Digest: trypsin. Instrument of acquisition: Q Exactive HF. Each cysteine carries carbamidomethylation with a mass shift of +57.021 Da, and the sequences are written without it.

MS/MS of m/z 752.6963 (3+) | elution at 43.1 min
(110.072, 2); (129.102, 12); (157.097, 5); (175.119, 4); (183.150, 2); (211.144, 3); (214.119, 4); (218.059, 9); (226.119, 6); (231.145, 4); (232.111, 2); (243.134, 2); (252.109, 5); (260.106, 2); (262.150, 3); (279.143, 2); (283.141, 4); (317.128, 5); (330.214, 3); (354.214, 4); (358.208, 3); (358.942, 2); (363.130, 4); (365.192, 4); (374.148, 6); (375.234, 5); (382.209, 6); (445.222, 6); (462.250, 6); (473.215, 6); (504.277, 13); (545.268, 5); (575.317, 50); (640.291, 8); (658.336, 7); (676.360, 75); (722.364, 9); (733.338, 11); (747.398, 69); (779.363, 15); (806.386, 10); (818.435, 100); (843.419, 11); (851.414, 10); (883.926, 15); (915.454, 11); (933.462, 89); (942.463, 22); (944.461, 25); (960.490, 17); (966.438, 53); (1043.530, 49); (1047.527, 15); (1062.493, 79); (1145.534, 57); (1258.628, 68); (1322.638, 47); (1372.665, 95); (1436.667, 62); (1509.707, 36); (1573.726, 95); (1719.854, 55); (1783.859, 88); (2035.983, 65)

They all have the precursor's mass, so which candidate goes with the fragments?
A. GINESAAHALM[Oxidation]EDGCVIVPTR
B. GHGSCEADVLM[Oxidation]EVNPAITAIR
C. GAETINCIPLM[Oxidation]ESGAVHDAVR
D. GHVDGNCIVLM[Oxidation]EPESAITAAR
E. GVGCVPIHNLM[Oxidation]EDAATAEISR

Pick E, GVGCVPIHNLM[Oxidation]EDAATAEISR.

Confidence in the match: 0.99
Fragment annotation:
110.072	Imm-H
129.102	a2
157.097	b2
175.119	y1
183.150	internal-PI-CO
211.144	internal-PI
214.119	b3
218.059	internal-GC
232.111	internal-CV-CO
243.134	internal-EI
252.109	internal-HN
260.106	internal-CV
262.150	y2
317.128	internal-VGC
358.208	y3-NH3
365.192	y7-H2O^2+
374.148	b4
375.234	y3
445.222	a5
473.215	b5
504.277	y4
575.317	y5
676.360	y6
722.364	internal-PIHNLM[Oxidation]
747.398	y7
818.435	y8
883.926	y16-NH3^2+
915.454	y9-H2O
933.462	y9
1047.527	b10
1062.493	y10
1145.534	y11-CH4SO
1258.628	y12-CH4SO
1322.638	y12
1372.665	y13-CH4SO
1436.667	y13
1573.726	y14
1719.854	y16-CH4SO
1783.859	y16
2035.983	y19-CH4SO